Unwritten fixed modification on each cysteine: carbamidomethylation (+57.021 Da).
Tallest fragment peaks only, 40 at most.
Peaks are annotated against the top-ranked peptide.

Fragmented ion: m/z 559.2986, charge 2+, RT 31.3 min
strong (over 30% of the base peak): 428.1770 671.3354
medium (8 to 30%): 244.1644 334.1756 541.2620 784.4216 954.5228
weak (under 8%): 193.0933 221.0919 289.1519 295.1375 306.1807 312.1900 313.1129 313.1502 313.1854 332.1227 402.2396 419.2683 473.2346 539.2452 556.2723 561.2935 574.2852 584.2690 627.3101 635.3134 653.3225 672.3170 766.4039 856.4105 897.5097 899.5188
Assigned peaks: 671.3354 (y6) | 428.1770 (int(PTND)) | 334.1756 (b3) | 784.4216 (y7) | 244.1644 (y2) | 954.5228 (y9) | 221.0919 (b2) | 574.2852 (y5) | 653.3225 (y6-H2O) | 473.2346 (y4) | 306.1807 (a3) | 856.4105 (b8-H2O) | 295.1375 (int(PTN-H2O)) | 897.5097 (y8) | 766.4039 (y7-H2O) | 556.2723 (y5-H2O) | 193.0933 (a2) | 313.1502 (int(PTN)) | 312.1900 (int(LPT))
Ranked matches:
1. YGLLPTNDPK (0.99)
Mods: none; Theoretical neutral mass: 1116.5815 Da; Intensity explained: 86%; Bond coverage: 7 of 9; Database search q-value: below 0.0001; Protein: Uncharacterized protein (CCNA_00398, A0A0H3C6R0); Species: Caulobacter vibrioides; Observed mass: 1116.583 Da; Order not shown by the fragments: N7-D8, P9-K10

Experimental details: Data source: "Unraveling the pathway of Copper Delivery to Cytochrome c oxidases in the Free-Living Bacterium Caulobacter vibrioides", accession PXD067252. The sample was obtained from Caulobacter vibrioides NA1000. Sample conditions: strain: NA1000; material: whole cells. The digesting enzyme was trypsin. MS used: timsTOF Pro.